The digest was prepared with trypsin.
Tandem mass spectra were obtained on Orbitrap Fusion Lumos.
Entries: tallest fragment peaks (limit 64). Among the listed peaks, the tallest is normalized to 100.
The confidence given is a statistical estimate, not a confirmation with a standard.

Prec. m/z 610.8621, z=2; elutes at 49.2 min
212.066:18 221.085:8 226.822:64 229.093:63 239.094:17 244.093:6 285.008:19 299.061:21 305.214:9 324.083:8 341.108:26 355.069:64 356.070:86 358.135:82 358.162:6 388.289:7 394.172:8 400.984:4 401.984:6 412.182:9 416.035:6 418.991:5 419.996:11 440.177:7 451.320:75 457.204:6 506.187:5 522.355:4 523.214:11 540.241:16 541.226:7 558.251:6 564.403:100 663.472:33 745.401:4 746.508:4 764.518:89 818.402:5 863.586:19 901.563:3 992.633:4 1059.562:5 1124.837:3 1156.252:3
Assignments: y1 +K[TMTpro] at 451.32, y2 +L at 564.40, y3 +V at 663.47, y4 +T at 764.52, y5 +V at 863.59, y6 +E at 992.63, b2 +NN at 229.09, b3 +E at 358.14, b4 +V at 457.20, b5 +T at 558.25, y4-H2O at 746.51, b2-NH3 at 212.07, b3-NH3 at 341.11, b4-NH3 at 440.18, b5-H2O at 540.24, b5-NH3 at 541.23, internal NE at 244.09, cleaved tag at 305.21
Leading candidate: NNEVTVLK[TMTpro] (prob. 99%)
Modifications: a TMTpro tag on K8 | Elemental formula: C47[13C]7H94N12[15N]2O17 | Calculated monoisotopic mass: 1219.7097 Da | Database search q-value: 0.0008 | From protein: Alpha-beta hydrolase superfamily protein (Bd0201, Q6MR93) | Residues: 147-154 | Organism: Bdellovibrio bacteriovorus | Precursor neutral mass: 1219.710 Da | Order not shown by the fragments: none